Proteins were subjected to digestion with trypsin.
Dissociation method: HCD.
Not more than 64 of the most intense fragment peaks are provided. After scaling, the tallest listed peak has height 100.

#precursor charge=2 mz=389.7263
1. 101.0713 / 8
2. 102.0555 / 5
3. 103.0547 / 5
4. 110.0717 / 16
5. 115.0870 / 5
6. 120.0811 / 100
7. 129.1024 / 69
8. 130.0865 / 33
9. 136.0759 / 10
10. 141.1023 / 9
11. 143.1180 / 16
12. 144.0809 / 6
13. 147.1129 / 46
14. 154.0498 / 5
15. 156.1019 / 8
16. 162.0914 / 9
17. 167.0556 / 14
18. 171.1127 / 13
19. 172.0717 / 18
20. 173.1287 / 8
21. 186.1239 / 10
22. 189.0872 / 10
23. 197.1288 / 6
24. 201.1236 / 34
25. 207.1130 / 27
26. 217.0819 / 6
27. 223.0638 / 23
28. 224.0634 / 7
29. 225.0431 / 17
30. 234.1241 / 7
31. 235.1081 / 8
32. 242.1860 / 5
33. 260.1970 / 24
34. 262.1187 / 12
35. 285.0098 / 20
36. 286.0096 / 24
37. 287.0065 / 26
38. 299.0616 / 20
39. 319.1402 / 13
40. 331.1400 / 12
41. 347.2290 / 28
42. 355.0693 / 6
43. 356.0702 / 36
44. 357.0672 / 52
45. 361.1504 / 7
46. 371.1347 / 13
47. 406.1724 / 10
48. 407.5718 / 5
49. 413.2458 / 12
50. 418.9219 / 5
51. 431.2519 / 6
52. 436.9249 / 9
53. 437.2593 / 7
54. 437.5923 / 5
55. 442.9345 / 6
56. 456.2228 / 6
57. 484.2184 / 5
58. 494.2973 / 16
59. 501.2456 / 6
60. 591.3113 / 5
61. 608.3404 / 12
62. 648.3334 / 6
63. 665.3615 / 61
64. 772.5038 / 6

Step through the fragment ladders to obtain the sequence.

The precursor ion (m/z 389.7263, charge 2+) has a neutral mass of 777.438 Da.

y series, read from the C-terminus, starting from water plus a proton (19.018):
y1 147.1129: +128.0951 = K
y2 260.1970: +113.0841 = L/I
y3 347.2290: +87.0320 = S
y4 494.2973: +147.0683 = F
y5 608.3404: +114.0431 = N
y6 665.3615: +57.0211 = G
From the last y ion to the whole peptide (MH+): 113.08 = L/I

The matching peptide is LGNFSLK; 777.438 Da is its calculated mass. The mass differences alone cannot distinguish L from I.

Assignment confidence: very strong, 99%
Peak annotations: 120.0811 imm F; 129.1024 y1-H2O; 130.0865 y1-NH3; 143.1180 a2; 147.1129 y1; 171.1127 b2; 242.1860 y2-H2O; 260.1970 y2; 319.1402 int GNF; 347.2290 y3; 406.1724 int GNFS; 494.2973 y4; 501.2456 b5-H2O; 591.3113 y5-NH3; 608.3404 y5; 648.3334 y6-NH3; 665.3615 y6